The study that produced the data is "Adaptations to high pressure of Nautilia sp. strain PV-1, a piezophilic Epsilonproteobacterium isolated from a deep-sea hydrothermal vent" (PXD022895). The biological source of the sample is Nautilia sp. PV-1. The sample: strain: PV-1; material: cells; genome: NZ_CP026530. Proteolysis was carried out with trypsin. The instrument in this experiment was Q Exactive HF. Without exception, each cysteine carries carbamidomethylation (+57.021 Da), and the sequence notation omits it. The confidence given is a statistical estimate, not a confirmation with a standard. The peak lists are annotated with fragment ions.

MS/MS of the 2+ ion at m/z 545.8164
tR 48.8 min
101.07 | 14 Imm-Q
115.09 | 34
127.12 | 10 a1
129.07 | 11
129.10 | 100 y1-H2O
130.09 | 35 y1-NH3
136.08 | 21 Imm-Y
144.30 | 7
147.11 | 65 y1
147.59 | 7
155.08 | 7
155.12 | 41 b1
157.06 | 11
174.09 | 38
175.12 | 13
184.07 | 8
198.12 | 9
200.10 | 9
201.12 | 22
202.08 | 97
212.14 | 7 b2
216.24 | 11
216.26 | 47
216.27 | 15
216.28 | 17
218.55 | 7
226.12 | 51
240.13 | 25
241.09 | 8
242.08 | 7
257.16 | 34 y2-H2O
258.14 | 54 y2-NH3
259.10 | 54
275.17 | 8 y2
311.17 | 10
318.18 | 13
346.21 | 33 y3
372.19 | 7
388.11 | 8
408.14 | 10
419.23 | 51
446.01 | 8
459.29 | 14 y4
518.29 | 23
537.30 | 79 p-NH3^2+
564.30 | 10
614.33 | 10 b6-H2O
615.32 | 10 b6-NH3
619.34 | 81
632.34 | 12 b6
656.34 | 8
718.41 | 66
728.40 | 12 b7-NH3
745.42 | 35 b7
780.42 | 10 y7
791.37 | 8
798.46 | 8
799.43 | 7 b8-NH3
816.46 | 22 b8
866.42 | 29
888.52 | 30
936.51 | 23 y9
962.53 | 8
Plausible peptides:
1. (+26.02)-KGVGYTLAQK: 85%
Modified residues: an acetaldehyde adduct on the N-terminus | Theoretical neutral mass: 1089.6182 Da | Precursor error: +0.0 ppm | Explained intensity: 42% | From protein: Aconitate hydratase B (acnB, B9L6J0) | Residues: 372-381